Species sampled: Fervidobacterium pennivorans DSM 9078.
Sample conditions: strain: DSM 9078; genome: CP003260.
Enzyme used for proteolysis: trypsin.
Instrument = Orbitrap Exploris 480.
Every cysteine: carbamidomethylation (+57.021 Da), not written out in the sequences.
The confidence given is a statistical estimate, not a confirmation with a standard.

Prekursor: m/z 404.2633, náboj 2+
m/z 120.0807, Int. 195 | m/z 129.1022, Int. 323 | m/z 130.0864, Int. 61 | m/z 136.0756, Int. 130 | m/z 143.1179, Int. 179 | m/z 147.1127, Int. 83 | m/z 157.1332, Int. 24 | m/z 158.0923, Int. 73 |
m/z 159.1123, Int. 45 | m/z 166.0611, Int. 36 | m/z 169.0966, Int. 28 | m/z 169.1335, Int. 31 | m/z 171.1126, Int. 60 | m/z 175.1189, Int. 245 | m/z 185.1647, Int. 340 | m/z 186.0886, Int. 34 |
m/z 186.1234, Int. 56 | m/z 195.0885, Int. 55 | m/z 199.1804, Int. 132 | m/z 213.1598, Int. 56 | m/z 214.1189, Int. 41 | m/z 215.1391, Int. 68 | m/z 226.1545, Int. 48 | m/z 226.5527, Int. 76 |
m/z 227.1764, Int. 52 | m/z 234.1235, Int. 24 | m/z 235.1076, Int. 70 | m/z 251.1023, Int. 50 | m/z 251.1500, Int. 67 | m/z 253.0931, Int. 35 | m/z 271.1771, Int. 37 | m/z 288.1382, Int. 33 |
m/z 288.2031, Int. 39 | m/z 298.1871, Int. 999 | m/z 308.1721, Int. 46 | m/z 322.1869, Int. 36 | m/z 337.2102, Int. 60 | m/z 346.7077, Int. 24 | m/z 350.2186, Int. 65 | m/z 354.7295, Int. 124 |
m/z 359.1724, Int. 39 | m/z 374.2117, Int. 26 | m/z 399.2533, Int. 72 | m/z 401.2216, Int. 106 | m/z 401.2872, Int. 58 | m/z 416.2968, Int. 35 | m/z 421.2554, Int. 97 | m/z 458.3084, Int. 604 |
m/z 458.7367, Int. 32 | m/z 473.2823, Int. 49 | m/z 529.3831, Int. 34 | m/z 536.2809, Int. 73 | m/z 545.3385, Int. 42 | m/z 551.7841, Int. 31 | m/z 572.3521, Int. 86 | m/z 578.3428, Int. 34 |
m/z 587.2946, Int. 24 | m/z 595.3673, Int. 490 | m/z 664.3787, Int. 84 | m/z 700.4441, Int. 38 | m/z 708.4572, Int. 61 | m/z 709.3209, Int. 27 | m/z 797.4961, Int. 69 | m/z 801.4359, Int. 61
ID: VLHGLLR (0.99)
Modified residues: none
Molecular formula: C37H66N12O8
Mass error: -0.8 ppm
Share of listed intensity explained: 61%
Backbone bonds with an ion: 6 of 6
Protein: Threonine--tRNA ligase (thrS, H9UC13)
Position in protein: 372-378
Protein's organism: Fervidobacterium pennivorans
Observed mass: 806.512 Da
Peptide ends: one end was not made by the enzyme
Stretches of unproven order: none
Assignments:
* 175.1189 = y1
* 288.2031 = y2
* 401.2872 = y3
* 458.3084 = y4
* 595.3673 = y5
* 298.1871 = y5^2
* 708.4572 = y6
* 354.7295 = y6^2
* 213.1598 = b2
* 350.2186 = b3
* 158.0923 = y1-NH3
* 271.1771 = y2-NH3
* 578.3428 = y5-NH3
* 185.1647 = a2
* 143.1179 = internal GL-CO
* 171.1126 = internal GL
* 195.0885 = internal HG
* 199.1804 = internal LL-CO
* 227.1764 = internal LL
* 251.1500 = internal LH
* 308.1721 = internal LHG
* 421.2554 = internal LHGL